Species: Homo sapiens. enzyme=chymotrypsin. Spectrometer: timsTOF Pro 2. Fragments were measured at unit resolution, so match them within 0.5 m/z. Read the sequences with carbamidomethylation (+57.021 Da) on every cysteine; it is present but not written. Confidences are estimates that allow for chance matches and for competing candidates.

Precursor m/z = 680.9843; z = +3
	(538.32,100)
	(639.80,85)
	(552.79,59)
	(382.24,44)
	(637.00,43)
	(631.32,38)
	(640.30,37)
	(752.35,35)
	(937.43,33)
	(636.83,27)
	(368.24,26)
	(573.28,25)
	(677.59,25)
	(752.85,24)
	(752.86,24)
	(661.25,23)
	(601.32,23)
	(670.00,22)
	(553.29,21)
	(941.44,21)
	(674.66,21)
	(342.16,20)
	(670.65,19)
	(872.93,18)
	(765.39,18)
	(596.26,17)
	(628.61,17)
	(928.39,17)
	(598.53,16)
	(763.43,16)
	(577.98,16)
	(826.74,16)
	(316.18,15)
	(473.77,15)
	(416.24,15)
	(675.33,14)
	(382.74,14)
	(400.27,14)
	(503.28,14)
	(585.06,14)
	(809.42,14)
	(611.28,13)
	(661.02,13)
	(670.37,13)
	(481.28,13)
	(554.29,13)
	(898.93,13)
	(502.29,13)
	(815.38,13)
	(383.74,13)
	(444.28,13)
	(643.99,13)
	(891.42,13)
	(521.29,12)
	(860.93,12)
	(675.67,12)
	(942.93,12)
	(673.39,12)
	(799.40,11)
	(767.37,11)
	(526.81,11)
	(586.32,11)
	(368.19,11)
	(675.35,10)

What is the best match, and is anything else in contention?
RLMHPQPEDPAKESYQD
Reliability: 99%

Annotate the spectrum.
{"538.32": "b4", "639.80": "y11 2+", "552.79": "b9 2+", "382.24": "b6 2+", "637.00": "b11 2+", "752.35": "y13 2+", "937.43": "y8", "601.32": "b10 2+", "765.39": "b13 2+", "763.43": "b6", "521.29": "b4-NH3", "942.93": "y16 2+", "526.81": "y9 2+"}

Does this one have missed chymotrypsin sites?
2 in total, after L2 and Y15.